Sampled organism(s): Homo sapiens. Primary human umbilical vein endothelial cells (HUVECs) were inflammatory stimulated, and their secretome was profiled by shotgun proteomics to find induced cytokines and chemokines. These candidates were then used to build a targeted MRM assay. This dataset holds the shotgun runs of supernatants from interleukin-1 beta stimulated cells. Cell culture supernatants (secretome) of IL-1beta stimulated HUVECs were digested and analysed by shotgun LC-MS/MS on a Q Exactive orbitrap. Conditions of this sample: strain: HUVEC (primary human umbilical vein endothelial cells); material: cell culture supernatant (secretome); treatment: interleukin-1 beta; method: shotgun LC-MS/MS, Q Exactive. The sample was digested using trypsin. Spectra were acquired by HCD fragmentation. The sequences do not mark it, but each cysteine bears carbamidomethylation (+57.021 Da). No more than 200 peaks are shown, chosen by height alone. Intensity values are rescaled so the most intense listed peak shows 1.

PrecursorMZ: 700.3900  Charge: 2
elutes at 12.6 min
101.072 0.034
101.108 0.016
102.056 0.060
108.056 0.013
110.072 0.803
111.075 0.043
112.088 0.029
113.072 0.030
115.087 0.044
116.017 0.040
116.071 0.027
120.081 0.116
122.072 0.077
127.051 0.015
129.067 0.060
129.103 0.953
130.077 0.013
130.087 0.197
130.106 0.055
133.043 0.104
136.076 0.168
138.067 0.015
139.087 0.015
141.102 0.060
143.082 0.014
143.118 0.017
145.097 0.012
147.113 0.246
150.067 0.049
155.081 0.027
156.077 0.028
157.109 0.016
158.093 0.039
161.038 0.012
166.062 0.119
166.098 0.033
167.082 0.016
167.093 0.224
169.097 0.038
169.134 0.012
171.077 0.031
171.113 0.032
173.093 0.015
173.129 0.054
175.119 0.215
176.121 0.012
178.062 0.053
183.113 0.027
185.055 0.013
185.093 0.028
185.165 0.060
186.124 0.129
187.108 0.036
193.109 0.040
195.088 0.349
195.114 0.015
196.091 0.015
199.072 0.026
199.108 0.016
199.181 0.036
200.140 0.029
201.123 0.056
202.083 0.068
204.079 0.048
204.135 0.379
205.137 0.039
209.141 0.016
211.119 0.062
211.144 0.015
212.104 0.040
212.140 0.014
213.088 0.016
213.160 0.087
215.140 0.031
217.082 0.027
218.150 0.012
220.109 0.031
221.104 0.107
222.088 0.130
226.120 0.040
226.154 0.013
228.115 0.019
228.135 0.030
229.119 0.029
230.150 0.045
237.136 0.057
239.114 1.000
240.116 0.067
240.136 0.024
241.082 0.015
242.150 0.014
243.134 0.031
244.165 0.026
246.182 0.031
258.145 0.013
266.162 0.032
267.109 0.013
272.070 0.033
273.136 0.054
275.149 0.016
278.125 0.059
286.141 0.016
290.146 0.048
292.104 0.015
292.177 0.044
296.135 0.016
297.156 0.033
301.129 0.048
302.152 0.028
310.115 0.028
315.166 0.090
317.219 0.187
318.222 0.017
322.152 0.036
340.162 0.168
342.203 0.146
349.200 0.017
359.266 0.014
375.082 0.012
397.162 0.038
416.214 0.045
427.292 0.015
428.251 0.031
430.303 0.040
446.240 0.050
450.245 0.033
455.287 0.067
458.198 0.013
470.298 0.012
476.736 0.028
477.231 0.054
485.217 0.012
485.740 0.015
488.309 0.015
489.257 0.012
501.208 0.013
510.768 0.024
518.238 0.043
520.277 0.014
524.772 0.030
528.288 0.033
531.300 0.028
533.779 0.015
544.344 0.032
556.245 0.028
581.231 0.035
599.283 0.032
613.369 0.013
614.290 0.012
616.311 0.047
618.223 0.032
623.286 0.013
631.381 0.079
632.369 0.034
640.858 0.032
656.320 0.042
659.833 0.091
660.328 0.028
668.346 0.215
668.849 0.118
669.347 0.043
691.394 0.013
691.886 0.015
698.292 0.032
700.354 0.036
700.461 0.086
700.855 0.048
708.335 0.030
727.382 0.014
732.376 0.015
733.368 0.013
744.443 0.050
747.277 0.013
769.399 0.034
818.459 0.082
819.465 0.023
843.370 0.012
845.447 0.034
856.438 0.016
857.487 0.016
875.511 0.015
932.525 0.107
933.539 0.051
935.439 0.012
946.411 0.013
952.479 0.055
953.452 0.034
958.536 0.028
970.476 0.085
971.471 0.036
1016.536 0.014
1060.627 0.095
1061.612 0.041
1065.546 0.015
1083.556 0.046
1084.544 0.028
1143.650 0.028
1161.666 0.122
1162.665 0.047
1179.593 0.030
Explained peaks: 147.11 = y1 +K | 204.14 = y2 +G | 317.22 = y3 +L | 430.30 = y4 +L | 544.34 = y5 +N | 631.38 = y6 +S | 875.51 = y8 +MI | 932.53 = y9 +G | 1060.63 = y10 +K | 1161.67 = y11 +T | 239.11 = b2 +TH | 340.16 = b3 +T | 656.32 = b6 +KGM | 769.40 = b7 +I | 856.44 = b8 +S | 970.48 = b9 +N | 485.74 = b9^2 | 1083.56 = b10 +L | 129.10 = y1-18 | 130.09 = y1-17 | 186.12 = y2-18 | 187.11 = y2-17 | 613.37 = y6-18 | 857.49 = y8-18 | 1143.65 = y11-18 | 640.86 = y12-18^2 | 221.10 = b2-18 | 322.15 = b3-18 | 450.25 = b4-18 | 953.45 = b9-17 | 476.74 = b9-18^2 | 477.23 = b9-17^2 | 1065.55 = b10-18 | 211.12 = a2 | 143.12 = int. LG-28 | 171.11 = int. LG | 173.13 = int. IS-28 | 183.11 = int. IS-18 | 200.14 = int. NL-28 | 201.12 = int. IS | 202.08 = int. SN | 212.14 = int. TK-18 | 228.14 = int. NL | 230.15 = int. TK | 297.16 = int. ISN-18 | 302.15 = int. GMI | 315.17 = int. ISN | 428.25 = int. ISNL | 101.11 = imm(K) | 110.07 = imm(H) | 111.08 = imm(H) 13C | 130.11 = y1-18 13C | 205.14 = y2 13C | 240.12 = b2 13C | 318.22 = y3 13C | 1162.67 = y11 13C
Likeliest peptide: THTKGMISNLLGK
Probability: 99%
Molecular formula: C60H106N18O18S; Theoretical neutral mass: 1398.7653 Da; Backbone bonds with an ion: 11 of 12; Protein: Plasminogen activator inhibitor 1 (SERPINE1, P05121); Taxon: Homo sapiens; Precursor neutral mass: 1398.765 Da; Order taken from the database: T1-H2